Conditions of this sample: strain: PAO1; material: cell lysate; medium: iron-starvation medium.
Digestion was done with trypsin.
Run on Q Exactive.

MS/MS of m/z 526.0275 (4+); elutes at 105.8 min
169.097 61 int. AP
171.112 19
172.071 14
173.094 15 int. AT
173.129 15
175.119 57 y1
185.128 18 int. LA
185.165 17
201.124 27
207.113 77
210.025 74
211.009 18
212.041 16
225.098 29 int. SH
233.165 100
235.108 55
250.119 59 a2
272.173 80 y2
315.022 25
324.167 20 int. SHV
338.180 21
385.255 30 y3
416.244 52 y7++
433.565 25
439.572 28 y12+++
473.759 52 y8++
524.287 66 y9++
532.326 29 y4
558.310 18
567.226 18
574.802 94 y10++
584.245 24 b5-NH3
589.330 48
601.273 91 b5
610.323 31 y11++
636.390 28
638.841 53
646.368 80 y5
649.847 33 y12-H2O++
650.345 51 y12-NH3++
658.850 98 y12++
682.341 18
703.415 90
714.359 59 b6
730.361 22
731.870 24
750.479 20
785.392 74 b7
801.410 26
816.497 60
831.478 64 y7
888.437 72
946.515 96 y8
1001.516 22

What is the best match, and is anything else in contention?
NYSHVLAPATTN[+0.9840]GKNFLPR
Certainty: 99%

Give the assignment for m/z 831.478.
What appears at m/z 831.478 is y7, namely the last 7 residues (GKNFLPR), charge 1+.

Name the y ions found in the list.
y1, y2, y3, y4, y5, y7, y8, y9, y10, y11 and y12.

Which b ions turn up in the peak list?
b5, b6 and b7.